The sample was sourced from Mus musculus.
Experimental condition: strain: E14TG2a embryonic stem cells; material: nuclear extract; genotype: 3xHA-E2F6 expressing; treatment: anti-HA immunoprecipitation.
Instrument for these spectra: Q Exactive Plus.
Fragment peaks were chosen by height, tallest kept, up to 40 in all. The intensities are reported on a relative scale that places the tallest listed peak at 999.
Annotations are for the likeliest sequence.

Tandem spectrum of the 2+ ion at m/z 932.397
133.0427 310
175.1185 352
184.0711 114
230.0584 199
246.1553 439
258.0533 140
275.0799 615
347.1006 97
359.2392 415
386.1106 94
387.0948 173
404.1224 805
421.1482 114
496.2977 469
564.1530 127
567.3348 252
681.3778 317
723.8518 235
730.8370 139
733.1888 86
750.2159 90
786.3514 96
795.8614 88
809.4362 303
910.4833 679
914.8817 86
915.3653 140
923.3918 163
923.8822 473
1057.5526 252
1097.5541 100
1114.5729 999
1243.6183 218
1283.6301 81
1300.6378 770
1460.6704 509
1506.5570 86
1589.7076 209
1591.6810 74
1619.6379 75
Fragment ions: {"y10": 1114.5729, "b3": 404.1224, "y12": 1300.6378, "y8": 910.4833, "b2": 275.0799, "y13": 1460.6704, "prec-17^2": 923.8822, "y4": 496.2977, "y2": 246.1553, "y3": 359.2392, "y1": 175.1185, "y6": 681.3778, "a1": 133.0427, "y7": 809.4362, "y5": 567.3348, "y9": 1057.5526, "y11": 1243.6183, "y14": 1589.7076, "b3-17": 387.0948, "prec-18^2": 923.3918, "b2-17": 258.0533, "y13^2": 730.8370, "b4": 564.1530, "y10-17": 1097.5541, "internal-EC[+57.0215]G": 347.1006, "y14-18^2": 786.3514, "b3-18": 386.1106, "b6": 750.2159, "b6-17": 733.1888}
Proposed peptide: C[+57.0215]NEC[+57.0215]GEGFTQNAHLAR
How sure: 99%
Not ruled out: none found
Molecular formula: C74H114N26O27S2 | Bond coverage: 14 of 15 | Taxon: Mus musculus